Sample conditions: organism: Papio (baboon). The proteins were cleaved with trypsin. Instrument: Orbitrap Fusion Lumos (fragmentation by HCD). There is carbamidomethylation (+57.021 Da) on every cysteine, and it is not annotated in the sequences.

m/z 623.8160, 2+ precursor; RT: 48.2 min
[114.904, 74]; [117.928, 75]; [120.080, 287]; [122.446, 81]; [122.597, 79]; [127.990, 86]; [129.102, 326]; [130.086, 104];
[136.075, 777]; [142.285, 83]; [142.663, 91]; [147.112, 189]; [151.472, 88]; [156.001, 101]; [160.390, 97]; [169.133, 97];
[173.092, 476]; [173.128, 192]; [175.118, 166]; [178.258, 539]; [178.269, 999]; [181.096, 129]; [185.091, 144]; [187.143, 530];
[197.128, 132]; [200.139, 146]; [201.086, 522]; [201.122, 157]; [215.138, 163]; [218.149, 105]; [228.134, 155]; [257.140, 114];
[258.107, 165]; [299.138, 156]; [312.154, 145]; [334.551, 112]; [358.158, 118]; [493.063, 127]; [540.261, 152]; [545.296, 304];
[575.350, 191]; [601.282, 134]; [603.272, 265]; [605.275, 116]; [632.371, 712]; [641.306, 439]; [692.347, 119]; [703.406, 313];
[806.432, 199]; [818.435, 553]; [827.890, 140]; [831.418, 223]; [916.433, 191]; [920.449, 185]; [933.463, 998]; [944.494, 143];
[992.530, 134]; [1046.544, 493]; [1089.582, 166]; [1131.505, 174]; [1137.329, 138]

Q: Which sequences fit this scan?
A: AELDDAGSSLLR [99%]

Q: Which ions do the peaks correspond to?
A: [(175.118, "y1"), (575.350, "y5"), (632.371, "y6"), (703.406, "y7"), (818.435, "y8"), (933.463, "y9"), (1046.544, "y10"), (201.086, "b2"), (916.433, "y9-NH3"), (173.092, "a2"), (358.158, "int(ELD)")]